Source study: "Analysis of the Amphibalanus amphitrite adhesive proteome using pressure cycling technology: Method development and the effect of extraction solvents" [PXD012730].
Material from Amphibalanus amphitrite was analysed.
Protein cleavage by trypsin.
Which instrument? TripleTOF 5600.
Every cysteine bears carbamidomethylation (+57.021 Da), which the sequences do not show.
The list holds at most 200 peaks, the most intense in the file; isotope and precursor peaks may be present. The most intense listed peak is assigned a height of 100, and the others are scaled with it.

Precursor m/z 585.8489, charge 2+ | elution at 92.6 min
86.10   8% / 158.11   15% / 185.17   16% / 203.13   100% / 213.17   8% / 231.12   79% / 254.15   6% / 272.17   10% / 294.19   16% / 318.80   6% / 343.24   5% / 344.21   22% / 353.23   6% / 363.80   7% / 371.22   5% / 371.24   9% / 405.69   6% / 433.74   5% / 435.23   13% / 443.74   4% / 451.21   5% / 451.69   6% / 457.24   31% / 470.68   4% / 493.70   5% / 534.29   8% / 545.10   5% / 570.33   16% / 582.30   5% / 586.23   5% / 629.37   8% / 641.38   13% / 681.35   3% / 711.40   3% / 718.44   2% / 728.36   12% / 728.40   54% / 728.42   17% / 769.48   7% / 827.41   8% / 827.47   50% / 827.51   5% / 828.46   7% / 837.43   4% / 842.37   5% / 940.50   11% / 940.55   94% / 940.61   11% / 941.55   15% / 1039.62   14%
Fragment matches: 203.13 = a2, 231.12 = b2, 294.19 = y2, 344.21 = b3, 435.23 = internal SALY, 457.24 = y3, 570.33 = y4, 641.38 = y5, 728.40 = y6, 827.47 = y7, 828.46 = y7 M+1, 940.55 = y8, 941.55 = y8 M+1, 1039.62 = y9
Interpretation: MVLVSALYFK [99%]
Mods: none
Formula: C57H91N11O13S
Theoretical neutral mass: 1169.6519 Da
Precursor mass error: +26.8 ppm
Explained intensity: 67%
Cleavages seen: 8 of 9
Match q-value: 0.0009
Protein match: Serpin B10-like protein (A0A1U9XB38)
Protein positions: 201-210
Taxon: Amphibalanus amphitrite
Neutral mass: 1169.683 Da